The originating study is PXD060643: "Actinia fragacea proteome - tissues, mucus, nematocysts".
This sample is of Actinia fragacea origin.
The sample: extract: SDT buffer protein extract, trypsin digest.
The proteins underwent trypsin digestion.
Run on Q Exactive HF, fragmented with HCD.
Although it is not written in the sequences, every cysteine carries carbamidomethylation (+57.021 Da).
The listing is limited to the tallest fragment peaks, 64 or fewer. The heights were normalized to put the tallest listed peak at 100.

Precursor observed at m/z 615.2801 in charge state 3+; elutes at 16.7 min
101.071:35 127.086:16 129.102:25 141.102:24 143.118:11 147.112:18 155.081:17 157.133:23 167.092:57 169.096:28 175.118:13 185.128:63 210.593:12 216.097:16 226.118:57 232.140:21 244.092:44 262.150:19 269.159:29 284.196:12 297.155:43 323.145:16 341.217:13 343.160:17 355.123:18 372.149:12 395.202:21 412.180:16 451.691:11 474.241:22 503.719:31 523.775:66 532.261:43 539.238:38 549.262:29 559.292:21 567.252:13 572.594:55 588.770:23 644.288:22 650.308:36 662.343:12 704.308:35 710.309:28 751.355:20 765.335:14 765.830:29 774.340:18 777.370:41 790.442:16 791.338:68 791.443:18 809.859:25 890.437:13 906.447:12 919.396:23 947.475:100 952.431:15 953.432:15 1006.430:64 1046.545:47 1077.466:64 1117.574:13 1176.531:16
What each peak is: y1+ = 175.118, y2+ = 232.140, y3+ = 395.202, y4+ = 532.261, y6+ = 704.308, y7+ = 791.338, y8+ = 919.396, y9+ = 1006.430, y9++ = 503.719, y10+ = 1077.466, y10++ = 539.238, y11+ = 1176.531, y11++ = 588.770, y13++ = 710.309, y14++ = 774.340, y15++ = 809.859, y16+++ = 572.594, b3+ = 226.118, b4+ = 297.155, y8-NH3++ = 451.691, y12-NH3++ = 644.288, y14-H2O++ = 765.335, y14-NH3++ = 765.830, a2+ = 101.071, a4+ = 269.159, int. GP-CO = 127.086, int. PA-CO = 141.102, int. GP = 155.081, int. PA = 169.096, int. SQ = 216.097, int. QD = 244.092, int. DQV = 343.160, int. QDQ = 372.149, int. PAQD = 412.180
Top hit: AGPAQDQVASQSGDHYGR (confidence 99%)
Mods: none
Calculated mass: 1842.8245 Da
Mass error: -3.3 ppm
Matched intensity: 56%
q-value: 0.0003
Protein: Myophilin-like (LOC116290245, A0A6P8HDH6)
Protein positions: 170-187
Observed mass: 1842.818 Da